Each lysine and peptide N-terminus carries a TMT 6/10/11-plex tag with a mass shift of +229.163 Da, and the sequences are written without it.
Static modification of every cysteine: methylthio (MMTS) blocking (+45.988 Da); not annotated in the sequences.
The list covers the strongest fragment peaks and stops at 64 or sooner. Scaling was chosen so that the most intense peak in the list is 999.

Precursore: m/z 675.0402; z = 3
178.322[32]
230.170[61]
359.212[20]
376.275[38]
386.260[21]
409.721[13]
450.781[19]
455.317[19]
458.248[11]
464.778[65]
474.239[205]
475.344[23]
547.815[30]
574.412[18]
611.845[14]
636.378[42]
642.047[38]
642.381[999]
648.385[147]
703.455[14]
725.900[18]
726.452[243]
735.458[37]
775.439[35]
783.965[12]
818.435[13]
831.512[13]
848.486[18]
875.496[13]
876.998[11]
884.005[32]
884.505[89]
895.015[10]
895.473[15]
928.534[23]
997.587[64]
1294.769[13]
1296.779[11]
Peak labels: cleaved tag 230.17 | b1 359.21 | y1 376.28 | int(PK) 455.32 | b4^2 464.78 | b2 474.24 | y2 475.34 | b6-H3PO4^2 547.82 | y3 574.41 | b7-H3PO4^2 611.85 | precursor-H3PO4^3 642.38 | y4 703.46 | b9-H3PO4^2 725.90 | y9-H3PO4^2 726.45 | y9^2 775.44 | y10-H3PO4^2 783.97 | y5 831.51 | y7-H3PO4 997.59
Sequence: EDPKPS[Phospho]QEVVK
Confidence: 99%
Modified residues: phosphorylation on S6
Chemical formula: C78[13C]12H151N17[15N]3O29P
Error: -1.0 ppm
Backbone bonds with an ion: 8 of 10
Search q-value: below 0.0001
Protein match: Histone-lysine N-methyltransferase Smyd1 (Smyd1, P97443)
Position in protein: 293-303
Taxon: Mus musculus

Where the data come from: Organism of origin: Mus musculus. Sample details: strain: C57BL/6J; material: quadriceps muscle; extract: TiO2 phosphopeptide enrichment (acetyl-lysine flow-through); sex: female; mixed groups: young, aged, aged + Corylin, pooled reference. The protease here was trypsin. The experiment used Orbitrap Fusion Lumos as its mass spectrometer.